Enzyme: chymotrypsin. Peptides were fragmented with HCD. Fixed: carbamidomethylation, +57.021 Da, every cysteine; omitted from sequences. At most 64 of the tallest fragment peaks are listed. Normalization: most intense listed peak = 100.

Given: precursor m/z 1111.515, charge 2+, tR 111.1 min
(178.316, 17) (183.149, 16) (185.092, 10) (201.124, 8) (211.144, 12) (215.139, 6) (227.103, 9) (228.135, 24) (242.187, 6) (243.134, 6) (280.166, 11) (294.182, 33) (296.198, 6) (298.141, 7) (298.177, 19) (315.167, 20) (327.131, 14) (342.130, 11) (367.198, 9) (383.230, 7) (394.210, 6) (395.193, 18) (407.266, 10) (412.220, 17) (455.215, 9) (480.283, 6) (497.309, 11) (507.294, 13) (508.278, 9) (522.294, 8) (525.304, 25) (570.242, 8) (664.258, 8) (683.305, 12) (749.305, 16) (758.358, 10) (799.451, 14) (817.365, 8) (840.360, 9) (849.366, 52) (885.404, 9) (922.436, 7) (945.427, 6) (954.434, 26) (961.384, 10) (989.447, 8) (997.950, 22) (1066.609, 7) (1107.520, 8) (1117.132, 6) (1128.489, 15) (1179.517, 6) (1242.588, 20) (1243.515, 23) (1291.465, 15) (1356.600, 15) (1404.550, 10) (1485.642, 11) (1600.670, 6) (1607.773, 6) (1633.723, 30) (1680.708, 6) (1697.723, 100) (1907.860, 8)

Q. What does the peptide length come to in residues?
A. Its length is 19 residues.

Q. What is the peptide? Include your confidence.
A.
#1 LNSPLPDEIDENSM(ox)EDIKF	99%

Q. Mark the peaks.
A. 294.182: y2 | 407.266: y3 | 522.294: y4 | 885.404: y7 | 1128.489: y9 | 1243.515: y10 | 1356.600: y11 | 1485.642: y12 | 1600.670: y13 | 1697.723: y14 | 849.366: y14++ | 1907.860: y16 | 954.434: y16++ | 997.950: y17++ | 228.135: b2 | 315.167: b3 | 412.220: b4 | 525.304: b5 | 1179.517: y10-CH4SO | 1633.723: y14-CH4SO | 1680.708: y14-NH3 | 817.365: y14-CH4SO++ | 840.360: y14-H2O++ | 922.436: y16-CH4SO++ | 945.427: y16-H2O++ | 298.141: b3-NH3 | 394.210: b4-H2O | 395.193: b4-NH3 | 507.294: b5-H2O | 508.278: b5-NH3 | 497.309: a5 | 183.149: int PL-CO | 185.092: int SP | 211.144: int PL | 215.139: int EI-CO | 242.187: int IK | 243.134: int EI | 280.166: int SPL-H2O | 298.177: int SPL | 342.130: int PDE | 455.215: int LPDE | 570.242: int PDEID

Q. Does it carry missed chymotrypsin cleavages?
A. After L1; 1 in total.

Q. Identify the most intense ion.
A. Peak at m/z 1697.723, assigned y14: the last 14 residues (PDEIDENSMEDIKF), charge 1+.

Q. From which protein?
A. Chloride intracellular channel protein 4 (CLIC4, Q9Y696), residues 155 to 173.